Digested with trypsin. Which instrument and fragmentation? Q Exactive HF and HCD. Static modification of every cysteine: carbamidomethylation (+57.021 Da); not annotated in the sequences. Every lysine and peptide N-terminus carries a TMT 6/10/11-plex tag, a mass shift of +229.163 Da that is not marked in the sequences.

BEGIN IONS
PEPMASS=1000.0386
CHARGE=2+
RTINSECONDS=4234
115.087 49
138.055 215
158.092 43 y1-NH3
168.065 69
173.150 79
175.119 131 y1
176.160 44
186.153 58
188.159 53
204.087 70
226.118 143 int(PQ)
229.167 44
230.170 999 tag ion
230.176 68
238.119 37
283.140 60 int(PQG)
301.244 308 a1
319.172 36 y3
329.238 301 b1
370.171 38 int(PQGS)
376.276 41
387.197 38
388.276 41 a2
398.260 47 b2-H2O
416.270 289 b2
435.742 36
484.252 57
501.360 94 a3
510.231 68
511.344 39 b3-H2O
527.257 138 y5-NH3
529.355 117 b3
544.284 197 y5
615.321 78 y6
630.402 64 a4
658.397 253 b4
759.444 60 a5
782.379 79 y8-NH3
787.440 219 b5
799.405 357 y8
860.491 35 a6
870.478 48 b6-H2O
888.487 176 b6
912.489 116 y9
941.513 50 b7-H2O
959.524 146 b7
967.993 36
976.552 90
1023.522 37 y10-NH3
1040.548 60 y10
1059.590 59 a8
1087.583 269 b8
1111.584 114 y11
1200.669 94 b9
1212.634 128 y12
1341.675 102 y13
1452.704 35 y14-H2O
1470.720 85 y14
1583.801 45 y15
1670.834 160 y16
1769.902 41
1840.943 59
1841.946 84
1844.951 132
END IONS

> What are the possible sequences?
VSLEETAQLPSAPQGSR
Chance of being right: 99%

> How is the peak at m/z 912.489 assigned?
The identity of the m/z 912.489 peak is y9: the last 9 residues (LPSAPQGSR), charge 1+.

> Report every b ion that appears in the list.
b1, b2, b3, b4, b5, b6, b7, b8 and b9.